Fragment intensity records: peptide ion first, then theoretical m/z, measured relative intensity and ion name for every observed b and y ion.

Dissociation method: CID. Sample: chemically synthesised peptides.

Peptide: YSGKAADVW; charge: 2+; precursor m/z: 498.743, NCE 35
205.097 43 y1
251.103 12 b2
304.166 7 y2
396.698 4 b8++
419.193 3 y3
436.219 2 b4
490.230 14 y4
507.256 1 b5
561.267 1 y5
578.293 7 b6
693.320 10 b7
746.383 27 y7
792.389 100 b8
833.415 6 y8

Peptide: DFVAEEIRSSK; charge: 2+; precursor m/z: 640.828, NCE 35
234.145 1 y2
263.103 38 b2
295.685 1 y5++
321.177 6 y3
362.171 23 b3
424.727 4 y7++
433.208 11 b4
460.246 34 y8++
477.278 17 y4
480.743 2 b8++
509.780 58 y9++
524.259 4 b9++
562.251 15 b5
567.775 6 b10++
583.314 100 y10++
590.362 28 y5
691.293 8 b6
719.405 34 y6
804.377 3 b7
848.447 44 y7
919.484 89 y8
960.479 10 b8
1018.553 16 y9
1047.510 5 b9
1134.543 14 b10

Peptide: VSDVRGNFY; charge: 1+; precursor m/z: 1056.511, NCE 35
557.304 4 b5
656.315 2 y5
755.383 100 y6
870.410 2 y7
875.437 4 b8